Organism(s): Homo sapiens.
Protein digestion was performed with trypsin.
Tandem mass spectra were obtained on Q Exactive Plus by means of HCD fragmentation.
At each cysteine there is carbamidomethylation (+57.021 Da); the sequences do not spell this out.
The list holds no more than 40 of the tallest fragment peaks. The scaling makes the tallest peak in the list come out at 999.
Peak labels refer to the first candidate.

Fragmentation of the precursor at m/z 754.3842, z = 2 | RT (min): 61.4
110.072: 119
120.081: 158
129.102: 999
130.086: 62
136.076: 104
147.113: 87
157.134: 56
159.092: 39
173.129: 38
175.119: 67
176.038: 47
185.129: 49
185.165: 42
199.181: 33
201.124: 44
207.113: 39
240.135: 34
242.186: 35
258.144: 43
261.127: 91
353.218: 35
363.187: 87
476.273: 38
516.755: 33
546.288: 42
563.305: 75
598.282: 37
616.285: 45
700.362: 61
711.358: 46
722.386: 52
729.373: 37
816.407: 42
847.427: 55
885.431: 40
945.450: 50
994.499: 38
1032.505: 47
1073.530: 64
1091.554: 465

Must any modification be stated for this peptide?
Yes. Modification(s): formylation on the N-terminus and oxidation on M1.

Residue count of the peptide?
12 residues.

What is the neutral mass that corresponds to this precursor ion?
M = (m/z − 1.00728) × 2 = 1506.754 Da.

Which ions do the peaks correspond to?
y1 +K: 147.113
y3 +SE: 363.187
y4 +L: 476.273
y5 +S: 563.305
y6 +H: 700.362
y7 +F: 847.427
y8 +F: 994.499
y9 +P: 1091.554
b1 +(+27.99)-M(+15.99): 176.038
b8: 1032.505
b8++: 516.755
y1-H2O: 129.102
y1-NH3: 130.086
y2-H2O: 258.144
b3-CH4SO: 353.218
a2: 261.127
precursor-CH4SO++: 722.386
internal SL-CO: 173.129
internal SL: 201.124
internal IK: 242.186
internal PFFHS: 616.285
internal PFFHSL: 729.373
imm(H): 110.072
imm(F): 120.081

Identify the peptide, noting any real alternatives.
(+27.99)-M(+15.99)IKPFFHSLSEK
Reliability: 0.90

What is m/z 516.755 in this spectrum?
The peak at m/z 516.755 belongs to b8++, i.e. the first 8 residues (MIKPFFHS), charge 2+.

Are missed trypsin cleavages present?
None present.

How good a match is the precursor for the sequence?
The calculated m/z comes out at 754.3843, for an error of -0.2 ppm.

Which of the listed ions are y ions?
y1, y3, y4, y5, y6, y7, y8 and y9.